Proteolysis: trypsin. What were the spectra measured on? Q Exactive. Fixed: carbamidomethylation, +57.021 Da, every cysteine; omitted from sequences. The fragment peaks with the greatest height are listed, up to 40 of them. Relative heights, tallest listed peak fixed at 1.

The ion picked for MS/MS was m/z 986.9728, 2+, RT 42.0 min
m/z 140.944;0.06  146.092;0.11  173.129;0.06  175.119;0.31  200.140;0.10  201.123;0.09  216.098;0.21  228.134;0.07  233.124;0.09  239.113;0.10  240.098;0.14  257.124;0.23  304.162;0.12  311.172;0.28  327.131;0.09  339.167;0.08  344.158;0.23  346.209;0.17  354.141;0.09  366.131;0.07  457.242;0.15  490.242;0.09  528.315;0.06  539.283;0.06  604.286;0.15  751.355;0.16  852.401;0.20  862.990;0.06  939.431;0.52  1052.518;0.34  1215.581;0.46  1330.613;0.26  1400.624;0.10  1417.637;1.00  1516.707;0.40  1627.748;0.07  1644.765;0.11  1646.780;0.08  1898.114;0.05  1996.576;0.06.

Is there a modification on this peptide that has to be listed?
No, none.

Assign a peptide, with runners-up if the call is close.
#1 LSQQVSDYLSTFNWER - 99%

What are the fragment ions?
- 1417.637: y11
- 939.431: y7
- 1215.581: y9
- 1516.707: y12
- 1052.518: y8
- 175.119: y1
- 311.172: b3-H2O
- 1330.613: y10
- 257.124: int QQ
- 344.158: int SQQ
- 216.098: int SQ
- 852.401: y6
- 751.355: y5
- 457.242: b4
- 604.286: y4
- 304.162: y2
- 1644.765: y13
- 200.140: int QV-CO
- 1400.624: y11-NH3
- 201.123: b2
- 490.242: y3
- 228.134: int QV
- 366.131: int SDY
- 1627.748: y13-NH3
- 539.283: b5-NH3
- 173.129: a2